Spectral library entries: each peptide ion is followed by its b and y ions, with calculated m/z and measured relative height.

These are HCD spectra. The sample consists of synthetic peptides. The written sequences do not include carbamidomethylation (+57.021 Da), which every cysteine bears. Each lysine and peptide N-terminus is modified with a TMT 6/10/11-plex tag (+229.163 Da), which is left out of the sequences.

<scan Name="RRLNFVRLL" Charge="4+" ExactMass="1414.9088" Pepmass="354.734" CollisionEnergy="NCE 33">
<mass>132.102 181.462 193.639 219.157 245.186 250.681 257.171 271.690 306.194 328.232 339.217 385.253 391.251 401.287 428.945 437.779 458.788 500.355 508.322 515.830 647.424 761.467 874.551</mass>
<rel>22 23 4 8 6 12 23 6 14 12 12 18 10 100 4 5 21 59 33 5 19 8 6</rel>
<label>"y1" "b2³⁺" "b1²⁺" "b3³⁺" "y2" "y4²⁺" "b4³⁺" "b2²⁺" "b5³⁺" "b3²⁺" "b6³⁺" "b4²⁺" "b7³⁺" "y3" "b8³⁺" "y7²⁺" "b5²⁺" "y4" "b6²⁺" "y8²⁺" "y5" "y6" "y7"</label>
</scan>

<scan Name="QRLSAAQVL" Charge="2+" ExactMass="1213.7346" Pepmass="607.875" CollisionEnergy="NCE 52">
<mass>132.102 231.170 357.727 358.229 359.229 393.245 428.764 429.264 492.793 514.330 627.414 701.419 714.446 785.483 856.520 857.520 984.579</mass>
<rel>42 17 49 100 11 37 22 12 6 28 5 5 25 37 29 15 5</rel>
<label>"y1" "y2" "b4²⁺" "b1" "y3" "b5²⁺" "b6²⁺" "y8²⁺" "b7²⁺" "b2" "b3" "y7" "b4" "b5" "b6" "y8" "b7"</label>
</scan>

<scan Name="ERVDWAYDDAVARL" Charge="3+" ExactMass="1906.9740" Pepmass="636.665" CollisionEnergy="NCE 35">
<mass>258.161 288.203 365.208 458.248 458.309 493.766 529.346 575.298 632.812 644.373 690.325 725.844 729.409 759.400 775.392 810.896 922.463 986.526 993.500 1179.579</mass>
<rel>5 1 100 5 2 8 18 5 16 14 29 16 3 9 5 2 7 1 4 12</rel>
<label>"b2²⁺" "y2" "b4²⁺" "b5²⁺" "y4" "b6²⁺" "y5" "b7²⁺" "b8²⁺" "y6" "b9²⁺" "b10²⁺" "b4" "y7" "y13²⁺" "b12²⁺" "y8" "b6" "y9" "y10"</label>
</scan>

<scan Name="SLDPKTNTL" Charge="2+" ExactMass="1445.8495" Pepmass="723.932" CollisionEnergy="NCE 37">
<mass>317.202 430.286 500.316 545.313 550.839 607.861 658.385 902.551 1017.578 1130.662</mass>
<rel>14 9 7 100 2 12 10 78 6 2</rel>
<label>"b1" "b2" "b5²⁺" "b3" "b6²⁺" "b7²⁺" "b8²⁺" "y6" "y7" "y8"</label>
</scan>

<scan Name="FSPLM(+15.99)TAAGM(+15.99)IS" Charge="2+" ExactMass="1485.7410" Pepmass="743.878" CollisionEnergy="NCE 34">
<mass>219.134 366.169 377.239 464.271 674.407 821.443 922.491 993.528 1064.565 1121.586 1268.622</mass>
<rel>40 17 38 55 100 55 45 67 60 40 19</rel>
<label>"y2" "y3" "b1" "b2" "b4" "b5" "b6" "b7" "b8" "b9" "b10"</label>
</scan>

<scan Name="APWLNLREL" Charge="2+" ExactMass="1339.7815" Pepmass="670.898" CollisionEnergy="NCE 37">
<mass>132.102 261.145 301.207 398.260 417.246 520.798 530.330 540.829 584.339 605.351 644.373 697.423 757.457 811.466 924.550 943.536 1040.589</mass>
<rel>2 1 100 4 5 6 5 21 27 7 8 18 10 19 4 7 62</rel>
<label>"y1" "y2" "b1" "b2" "y3" "y8²⁺" "y4" "b7²⁺" "b3" "b8²⁺" "y5" "b4" "y6" "b5" "b6" "y7" "y8"</label>
</scan>

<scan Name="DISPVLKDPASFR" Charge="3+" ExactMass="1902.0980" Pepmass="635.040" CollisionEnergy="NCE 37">
<mass>175.119 322.187 345.197 409.219 458.281 525.301 545.313 577.309 581.843 606.392 663.905 679.903 692.336 723.419 741.434 747.950 779.961 791.466 854.518 865.000 1049.594</mass>
<rel>10 1 13 1 7 1 12 100 2 8 97 5 2 4 6 4 6 4 3 3 1</rel>
<label>"y1" "y2" "b1" "y3" "b2" "y7²⁺" "b3" "y5" "y8²⁺" "b7²⁺" "b8²⁺" "y10²⁺" "y6" "y11²⁺" "b5" "b10²⁺" "y12²⁺" "b11²⁺" "b6" "b12²⁺" "y7"</label>
</scan>

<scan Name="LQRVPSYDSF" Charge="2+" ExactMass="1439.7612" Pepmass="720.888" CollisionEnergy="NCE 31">
<mass>166.086 253.118 343.254 412.271 455.787 471.313 531.209 537.319 594.832 627.414 638.348 715.293 726.482 814.362 910.567 970.463 1073.630 1098.521 1188.657</mass>
<rel>5 6 5 1 3 2 1 4 100 6 15 13 7 2 2 2 2 6 5</rel>
<label>"y1" "y2" "b1" "b5²⁺" "b6²⁺" "b2" "y4" "b7²⁺" "b8²⁺" "b3" "b9²⁺" "y6" "b4" "y7" "b6" "y8" "b7" "y9" "b8"</label>
</scan>

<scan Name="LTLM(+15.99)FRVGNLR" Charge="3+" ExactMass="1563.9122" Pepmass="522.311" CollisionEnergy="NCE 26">
<mass>175.119 459.267 557.386 558.336 639.366 695.908 704.421</mass>
<rel>67 33 67 67 67 100 100</rel>
<label>"y1" "y4" "b3" "y5" "b9²⁺" "b10²⁺" "b4"</label>
</scan>

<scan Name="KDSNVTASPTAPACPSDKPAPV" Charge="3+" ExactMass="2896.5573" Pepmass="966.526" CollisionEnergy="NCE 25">
<mass>215.139 351.731 383.229 501.803 520.303 552.327 587.845 600.318 631.361 679.888 684.363 702.455 719.882 730.411 740.487 765.930 814.456 818.932 849.975 855.514 862.448 897.966 929.990 1002.598 1039.599 1079.546 1103.646 1174.683 1199.629 1258.175 1261.715 1270.666 1342.220 1367.719 1438.756 1459.816 1530.853 1539.804 1636.857</mass>
<rel>7 4 5 3 7 5 12 6 43 2 42 1 11 23 11 100 3 30 15 1 9 1 28 2 25 6 2 6 6 5 15 4 2 38 3 3 8 1 4</rel>
<label>"y2" "b2²⁺" "y4" "b5²⁺" "y8²⁺" "b6²⁺" "b7²⁺" "y9²⁺" "b8²⁺" "b9²⁺" "y11²⁺" "b2" "y12²⁺" "b10²⁺" "y5" "b11²⁺" "b12²⁺" "y14²⁺" "b13²⁺" "y6" "y15²⁺" "y16²⁺" "b14²⁺" "b5" "y8" "b17²⁺" "b6" "b7" "y9" "b18²⁺" "b8" "y10" "b20²⁺" "y11" "y12" "b10" "b11" "y13" "y14"</label>
</scan>

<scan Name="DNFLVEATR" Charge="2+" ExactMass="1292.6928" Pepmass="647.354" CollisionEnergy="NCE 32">
<mass>175.119 345.197 347.204 459.240 476.246 575.315 606.308 688.399 719.393 818.461 835.467 947.504 949.510 1018.541 1119.588</mass>
<rel>82 47 65 29 12 18 59 24 100 88 18 88 76 41 29</rel>
<label>"y1" "b1" "y3" "b2" "y4" "y5" "b3" "y6" "b4" "b5" "y7" "b6" "y8" "b7" "b8"</label>
</scan>

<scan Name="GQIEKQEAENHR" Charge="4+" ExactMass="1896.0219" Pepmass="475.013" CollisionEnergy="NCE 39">
<mass>156.593 175.119 287.192 312.178 313.654 415.250 426.221 507.821 528.334 555.263 571.850 620.833 626.300 636.372 657.377 671.890 685.355 736.411 741.897 755.343 883.402</mass>
<rel>2 30 9 13 4 100 23 56 35 20 23 21 30 13 8 4 6 2 1 12 4</rel>
<label>"y2²⁺" "y1" "b1" "y2" "y5²⁺" "b2" "y3" "b5²⁺" "b3" "y4" "b6²⁺" "y8²⁺" "y5" "b7²⁺" "b4" "b8²⁺" "y9²⁺" "b9²⁺" "y10²⁺" "y6" "y7"</label>
</scan>